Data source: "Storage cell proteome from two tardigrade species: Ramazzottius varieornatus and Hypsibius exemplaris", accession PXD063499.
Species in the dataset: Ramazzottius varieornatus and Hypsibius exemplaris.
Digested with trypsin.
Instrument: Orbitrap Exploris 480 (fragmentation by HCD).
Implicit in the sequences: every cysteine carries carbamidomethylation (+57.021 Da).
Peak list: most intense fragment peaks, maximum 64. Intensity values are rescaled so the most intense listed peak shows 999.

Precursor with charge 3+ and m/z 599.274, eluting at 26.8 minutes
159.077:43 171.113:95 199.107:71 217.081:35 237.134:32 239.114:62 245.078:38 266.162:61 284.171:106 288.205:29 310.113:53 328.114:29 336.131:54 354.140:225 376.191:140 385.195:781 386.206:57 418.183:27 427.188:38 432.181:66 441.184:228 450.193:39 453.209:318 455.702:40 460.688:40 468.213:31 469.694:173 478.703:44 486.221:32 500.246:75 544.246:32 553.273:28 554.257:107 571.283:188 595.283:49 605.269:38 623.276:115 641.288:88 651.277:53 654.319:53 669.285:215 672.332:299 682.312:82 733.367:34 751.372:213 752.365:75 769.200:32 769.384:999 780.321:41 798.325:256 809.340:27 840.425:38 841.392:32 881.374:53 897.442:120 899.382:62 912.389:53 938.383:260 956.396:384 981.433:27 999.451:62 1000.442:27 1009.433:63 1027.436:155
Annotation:
284.171	y2
500.246	y4
571.283	y5
672.332	y6
769.384	y7
385.195	y7++
840.425	y8
897.442	y9
217.081	b2
354.140	b3
453.209	b4
554.257	b5
669.285	b6
798.325	b7
899.382	b8
450.193	b8++
956.396	b9
478.703	b9++
1027.436	b10
266.162	y2-H2O
553.273	y5-H2O
654.319	y6-H2O
751.372	y7-H2O
752.365	y7-NH3
376.191	y7-H2O++
336.131	b3-H2O
651.277	b6-H2O
780.321	b7-H2O
881.374	b8-H2O
441.184	b8-H2O++
938.383	b9-H2O
469.694	b9-H2O++
1009.433	b10-H2O
641.288	a6
159.077	int TG
171.113	int PT-CO
199.107	int PT
237.134	int HV
239.114	int TH
245.078	int DE
486.221	int PTADT
623.276	int PTADTH
Assignment: DTHVTDETGAPTADTHK
P(correct): 0.99
Also possible: nothing close
Modifications: none | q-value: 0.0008 | Source protein: Uncharacterized protein (RvY_16112, A0A1D1VYP7) | Location: 139-155 | Observed mass: 1794.800 Da | Specificity: one end was not made by the enzyme